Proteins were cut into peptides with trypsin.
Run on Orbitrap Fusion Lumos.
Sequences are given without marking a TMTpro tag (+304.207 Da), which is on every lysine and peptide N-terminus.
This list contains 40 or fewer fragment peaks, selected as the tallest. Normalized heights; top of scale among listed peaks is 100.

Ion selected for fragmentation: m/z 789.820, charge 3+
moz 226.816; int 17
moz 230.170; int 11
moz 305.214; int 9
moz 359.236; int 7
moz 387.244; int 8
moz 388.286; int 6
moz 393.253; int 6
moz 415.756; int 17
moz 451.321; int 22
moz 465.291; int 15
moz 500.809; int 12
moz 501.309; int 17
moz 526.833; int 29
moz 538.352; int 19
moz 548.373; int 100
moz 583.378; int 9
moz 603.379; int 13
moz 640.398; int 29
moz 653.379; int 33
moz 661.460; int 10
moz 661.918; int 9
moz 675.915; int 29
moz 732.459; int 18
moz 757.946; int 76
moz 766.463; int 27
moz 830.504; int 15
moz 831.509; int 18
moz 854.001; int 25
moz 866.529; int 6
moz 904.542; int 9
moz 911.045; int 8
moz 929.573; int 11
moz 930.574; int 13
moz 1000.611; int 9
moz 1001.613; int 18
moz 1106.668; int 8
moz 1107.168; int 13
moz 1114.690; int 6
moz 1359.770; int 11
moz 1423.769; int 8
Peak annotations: {"whole tag": 305.214, "y4-NH3++": 387.244, "y1+": 451.321, "y6-NH3++": 500.809, "b4++": 526.833, "y2+": 548.373, "b5++": 583.378, "b6++": 640.398, "y3+": 661.460, "b7++": 675.915, "b8++": 732.459, "b10++": 854.001, "y5+": 904.542}
Putative peptide: SKLDLNALNELPK
Probability: 0.99
PTMs: only the fixed ones; Elemental formula: C88[13C]21H186N20[15N]6O30; Monoisotopic mass: 2366.4355 Da; Cleavages seen: 8 of 12; Order not shown by the fragments: S1-D4, N9-E10